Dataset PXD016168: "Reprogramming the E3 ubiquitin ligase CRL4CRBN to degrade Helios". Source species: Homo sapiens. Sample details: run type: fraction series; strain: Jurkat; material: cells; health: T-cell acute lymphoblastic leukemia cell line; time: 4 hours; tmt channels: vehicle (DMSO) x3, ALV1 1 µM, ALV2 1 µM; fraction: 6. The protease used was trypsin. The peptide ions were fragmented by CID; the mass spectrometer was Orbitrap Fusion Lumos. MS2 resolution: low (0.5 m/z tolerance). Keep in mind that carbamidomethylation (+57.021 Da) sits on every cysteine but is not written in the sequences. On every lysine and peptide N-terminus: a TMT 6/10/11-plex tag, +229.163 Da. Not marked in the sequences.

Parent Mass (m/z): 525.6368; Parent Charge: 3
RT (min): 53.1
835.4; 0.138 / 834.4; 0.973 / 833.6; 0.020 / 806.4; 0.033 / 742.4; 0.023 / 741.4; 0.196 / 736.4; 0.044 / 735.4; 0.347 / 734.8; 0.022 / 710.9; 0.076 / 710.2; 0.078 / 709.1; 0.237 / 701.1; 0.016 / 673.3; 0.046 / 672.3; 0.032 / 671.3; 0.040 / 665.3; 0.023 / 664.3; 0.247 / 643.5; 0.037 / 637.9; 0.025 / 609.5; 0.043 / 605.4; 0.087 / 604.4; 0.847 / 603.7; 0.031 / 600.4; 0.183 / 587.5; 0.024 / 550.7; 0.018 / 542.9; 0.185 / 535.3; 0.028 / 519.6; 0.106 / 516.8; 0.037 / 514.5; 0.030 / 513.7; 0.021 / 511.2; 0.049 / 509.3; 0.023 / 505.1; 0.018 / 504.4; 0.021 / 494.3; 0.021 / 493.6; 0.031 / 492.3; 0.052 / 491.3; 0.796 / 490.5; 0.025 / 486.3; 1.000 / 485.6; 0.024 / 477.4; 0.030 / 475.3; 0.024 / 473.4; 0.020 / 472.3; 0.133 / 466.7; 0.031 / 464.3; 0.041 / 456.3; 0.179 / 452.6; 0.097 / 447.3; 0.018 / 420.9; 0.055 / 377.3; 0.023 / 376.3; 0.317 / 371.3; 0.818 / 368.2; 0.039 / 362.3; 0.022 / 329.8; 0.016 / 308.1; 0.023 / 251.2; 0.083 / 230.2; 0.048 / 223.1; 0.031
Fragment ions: y1 at 376.3 | y2 at 491.3 | y3 at 604.4 | y4 at 741.4 | y5++ at 420.9 | y6++ at 456.3 | y9++ at 637.9 | b2 at 464.3 | b3 at 535.3 | b4 at 664.3 | b5 at 735.4 | b5++ at 368.2 | b6 at 834.4 | b7++ at 486.3 | b8++ at 542.9 | b9++ at 600.4 | y8+++ or y4++ at 371.3 | p-H2O+++ at 519.6 | y1 13C at 377.3 | y2 13C at 492.3 | y3 13C at 605.4 | b4 13C at 665.3 | b5 13C at 736.4 | y4 13C at 742.4 | b6 13C at 835.4
Putative peptide: AYAEAVHLDK
Estimated confidence: very high
Runners-up: none found
Mods: only the fixed ones | Calculated mass: 1573.8870 Da | Explained intensity: 81% | Bond coverage: 9 of 9 | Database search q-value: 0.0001 | Protein: BBSome complex member BBS4 (BBS4, Q96RK4) | Organism: Homo sapiens | Neutral mass: 1573.889 Da | Order not fixed by the main ion series: none